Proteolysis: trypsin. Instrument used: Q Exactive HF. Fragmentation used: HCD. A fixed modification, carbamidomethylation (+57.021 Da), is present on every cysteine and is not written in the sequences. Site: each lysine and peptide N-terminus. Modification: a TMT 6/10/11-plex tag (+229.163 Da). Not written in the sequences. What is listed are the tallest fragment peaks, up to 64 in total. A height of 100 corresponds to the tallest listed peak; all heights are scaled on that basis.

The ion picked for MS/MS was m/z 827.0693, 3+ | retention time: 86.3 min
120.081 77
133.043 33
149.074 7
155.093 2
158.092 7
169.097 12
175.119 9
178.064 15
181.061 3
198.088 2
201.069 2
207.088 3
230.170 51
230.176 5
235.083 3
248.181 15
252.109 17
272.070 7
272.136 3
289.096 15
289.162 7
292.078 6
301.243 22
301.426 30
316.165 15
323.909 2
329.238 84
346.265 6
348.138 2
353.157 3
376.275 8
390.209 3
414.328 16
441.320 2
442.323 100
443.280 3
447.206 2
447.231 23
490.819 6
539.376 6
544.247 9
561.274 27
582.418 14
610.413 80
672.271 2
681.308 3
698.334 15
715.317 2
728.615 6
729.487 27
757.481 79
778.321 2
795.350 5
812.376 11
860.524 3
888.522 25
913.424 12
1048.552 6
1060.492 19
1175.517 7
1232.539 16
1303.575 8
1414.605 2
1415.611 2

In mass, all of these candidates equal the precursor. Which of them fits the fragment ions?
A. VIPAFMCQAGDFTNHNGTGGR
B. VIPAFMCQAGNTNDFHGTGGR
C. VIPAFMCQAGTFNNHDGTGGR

The peptide is VIPAFMCQAGDFTNHNGTGGR (A). How many b and y ions match? 19 for A, 14 for B and 14 for C.

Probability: 0.99
Annotated peaks:
mz,ion
442.323,b2
329.238,b1
610.413,b4
757.481,b5
120.081,imm F
230.170,whole tag
133.043,imm C(cam)
561.274,y6
729.487,a5
888.522,b6
447.231,y5
301.243,a1
1060.492,y10
252.109,int NH
414.328,a2
1232.539,y12
289.096,int CQ
698.334,y7
316.165,int PAF
582.418,a4
913.424,y9
169.097,int PA
812.376,y8
544.247,y6-17
175.119,y1
1303.575,y13
158.092,y1-17
289.162,y3
1175.517,y11
292.078,int MC
1048.552,b7
539.376,b3
795.350,y8-17
681.308,y7-17
272.136,y3-17
390.209,y4
860.524,a6
353.157,int TNH
447.206,int PAFM
1415.611,y14-17 13C
1414.605,y14-17